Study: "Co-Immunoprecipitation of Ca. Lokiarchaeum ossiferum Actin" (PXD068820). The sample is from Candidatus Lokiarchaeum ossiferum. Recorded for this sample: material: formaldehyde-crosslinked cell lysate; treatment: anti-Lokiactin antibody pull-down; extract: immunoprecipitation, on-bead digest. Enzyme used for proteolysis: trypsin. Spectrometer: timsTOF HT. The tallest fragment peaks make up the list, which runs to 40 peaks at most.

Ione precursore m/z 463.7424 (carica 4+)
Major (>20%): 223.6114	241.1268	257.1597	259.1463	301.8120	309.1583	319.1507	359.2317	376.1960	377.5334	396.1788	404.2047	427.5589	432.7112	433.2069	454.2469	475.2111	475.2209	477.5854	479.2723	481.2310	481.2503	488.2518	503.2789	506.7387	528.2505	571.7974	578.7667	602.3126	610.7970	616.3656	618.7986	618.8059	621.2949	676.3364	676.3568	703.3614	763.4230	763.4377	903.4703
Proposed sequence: HAQHFDKPQFILDQK
Chance of being right: 99%
Modified residues: none | Chemical formula: C85H126N24O23 | Error: -1.2 ppm | Cleavages seen: 7 of 14 | From protein: Uncharacterized protein (NEF87_001843, A0ABY6HQE2) | Taxon: Candidatus Lokiarchaeum | Observed mass: 1850.940 Da | Order not fixed by the main ion series: H1-F5, D6-K7, D13-K15
Fragment assignments: 503.2789 y4; 616.3656 y5; 763.4377 y6; 621.2949 b5; 432.7112 b7^2+; 481.2310 b8^2+; 618.7986 b10^2+; 488.2518 b12^3+; 257.1597 y2-18; 319.1507 b3-18